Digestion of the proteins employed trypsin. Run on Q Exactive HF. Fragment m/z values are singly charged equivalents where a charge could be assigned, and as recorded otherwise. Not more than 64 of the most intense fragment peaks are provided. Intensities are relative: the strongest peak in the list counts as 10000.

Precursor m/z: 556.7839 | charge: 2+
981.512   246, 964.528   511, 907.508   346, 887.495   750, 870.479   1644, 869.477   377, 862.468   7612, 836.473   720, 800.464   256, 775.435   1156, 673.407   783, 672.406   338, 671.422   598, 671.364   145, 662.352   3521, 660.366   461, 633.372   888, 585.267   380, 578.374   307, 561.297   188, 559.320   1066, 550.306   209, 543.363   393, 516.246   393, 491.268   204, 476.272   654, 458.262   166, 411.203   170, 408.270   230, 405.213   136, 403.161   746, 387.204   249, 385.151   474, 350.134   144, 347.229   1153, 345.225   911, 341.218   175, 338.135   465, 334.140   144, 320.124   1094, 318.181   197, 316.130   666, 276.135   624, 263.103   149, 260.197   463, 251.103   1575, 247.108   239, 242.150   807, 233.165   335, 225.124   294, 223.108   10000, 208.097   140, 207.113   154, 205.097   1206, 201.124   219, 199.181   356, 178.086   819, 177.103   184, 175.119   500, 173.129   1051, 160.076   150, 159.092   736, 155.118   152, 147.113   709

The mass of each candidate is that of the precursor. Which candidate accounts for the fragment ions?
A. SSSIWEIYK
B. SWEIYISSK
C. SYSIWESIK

Option C. b and y ions matched in the spectrum: 1 for A, 3 for B and 9 for C.

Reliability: 99%
Peak labels:
a2: 223.11
y7: 862.47
y5: 662.35
b2: 251.10
y6: 775.44
y3: 347.23
b3-18: 320.12
internal SI-28: 173.13
internal WES: 403.16
immonium W: 159.09
y1: 147.11
internal WE: 316.13
y4: 476.27
internal WES-18: 385.15
b3: 338.14
y2: 260.20
internal SIWE: 516.25
internal SIW: 387.20
internal SI: 201.12
y4-18: 458.26